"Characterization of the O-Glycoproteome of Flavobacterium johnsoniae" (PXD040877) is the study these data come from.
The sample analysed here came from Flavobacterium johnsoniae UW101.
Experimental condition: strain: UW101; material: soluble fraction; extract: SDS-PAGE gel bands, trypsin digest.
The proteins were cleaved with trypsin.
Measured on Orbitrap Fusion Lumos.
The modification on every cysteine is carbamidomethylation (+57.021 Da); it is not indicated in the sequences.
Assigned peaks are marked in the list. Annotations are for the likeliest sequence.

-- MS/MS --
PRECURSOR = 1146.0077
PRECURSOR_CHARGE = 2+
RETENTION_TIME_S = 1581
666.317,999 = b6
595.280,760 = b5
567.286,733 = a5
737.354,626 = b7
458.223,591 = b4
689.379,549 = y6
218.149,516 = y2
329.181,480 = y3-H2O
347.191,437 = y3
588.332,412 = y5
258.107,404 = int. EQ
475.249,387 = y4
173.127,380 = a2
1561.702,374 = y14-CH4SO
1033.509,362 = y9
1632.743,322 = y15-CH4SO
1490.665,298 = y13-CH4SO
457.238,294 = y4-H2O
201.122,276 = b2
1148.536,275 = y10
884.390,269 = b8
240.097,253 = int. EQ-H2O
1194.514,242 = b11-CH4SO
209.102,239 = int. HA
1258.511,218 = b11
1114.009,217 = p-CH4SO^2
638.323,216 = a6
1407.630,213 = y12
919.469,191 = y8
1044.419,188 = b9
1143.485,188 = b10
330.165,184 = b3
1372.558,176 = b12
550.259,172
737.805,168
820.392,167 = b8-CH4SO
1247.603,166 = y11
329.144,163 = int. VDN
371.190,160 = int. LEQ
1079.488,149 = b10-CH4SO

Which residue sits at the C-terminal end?
Lysine, i.e. K.

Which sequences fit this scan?
* SLEQHAAM(+15.99)CVDNTETLQEAK | firm